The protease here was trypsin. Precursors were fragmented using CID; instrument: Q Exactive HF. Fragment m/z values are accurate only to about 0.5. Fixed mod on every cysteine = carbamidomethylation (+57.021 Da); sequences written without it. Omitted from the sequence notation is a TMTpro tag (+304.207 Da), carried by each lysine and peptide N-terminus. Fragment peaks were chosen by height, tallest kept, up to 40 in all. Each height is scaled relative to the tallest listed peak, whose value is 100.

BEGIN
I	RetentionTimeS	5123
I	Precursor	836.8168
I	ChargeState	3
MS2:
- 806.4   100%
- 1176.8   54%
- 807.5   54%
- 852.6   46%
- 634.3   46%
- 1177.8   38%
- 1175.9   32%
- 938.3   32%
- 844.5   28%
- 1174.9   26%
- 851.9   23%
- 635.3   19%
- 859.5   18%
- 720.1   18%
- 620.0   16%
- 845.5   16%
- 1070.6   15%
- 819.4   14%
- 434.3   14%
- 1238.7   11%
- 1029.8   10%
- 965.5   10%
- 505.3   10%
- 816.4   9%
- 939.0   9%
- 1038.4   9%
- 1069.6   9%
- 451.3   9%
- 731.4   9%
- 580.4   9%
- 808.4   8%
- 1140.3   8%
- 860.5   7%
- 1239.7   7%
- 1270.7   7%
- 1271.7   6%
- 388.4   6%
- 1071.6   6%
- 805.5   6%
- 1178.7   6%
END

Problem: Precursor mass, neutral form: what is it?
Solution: Neutral mass = 3 × (m/z − 1.00728) = 2507.429 Da.

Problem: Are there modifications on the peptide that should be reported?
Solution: None.

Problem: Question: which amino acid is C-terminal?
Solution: Lysine (K).

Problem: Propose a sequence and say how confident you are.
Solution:
* EAEPIPETVKPEEK: 0.99

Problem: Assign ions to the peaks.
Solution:
m/z 434.3: b1
m/z 451.3: y1
m/z 505.3: b2
m/z 580.4: y2
m/z 620.0: y5 2+ or y11-H2O 3+
m/z 634.3: b3
m/z 635.3: b3 M+1
m/z 720.1: y7 2+
m/z 731.4: b4
m/z 806.4: y4
m/z 807.5: y4 M+1
m/z 844.5: b5
m/z 845.5: b5 M+1
m/z 851.9: b10 2+
m/z 938.3: y11 2+
m/z 965.5: b12 2+
m/z 1029.8: b13 2+
m/z 1038.4: y13 2+
m/z 1070.6: b7
m/z 1071.6: b7 M+1
m/z 1238.7: y5
m/z 1239.7: y5 M+1
m/z 1270.7: b9
m/z 1271.7: b9 M+1

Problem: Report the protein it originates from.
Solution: Mediator of RNA polymerase II transcription subunit 6 (MED6, O75586), residues 210 to 223.

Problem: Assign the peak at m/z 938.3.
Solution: m/z 938.3 = y11 2+; the last 11 residues (PIPETVKPEEK), charge 2+.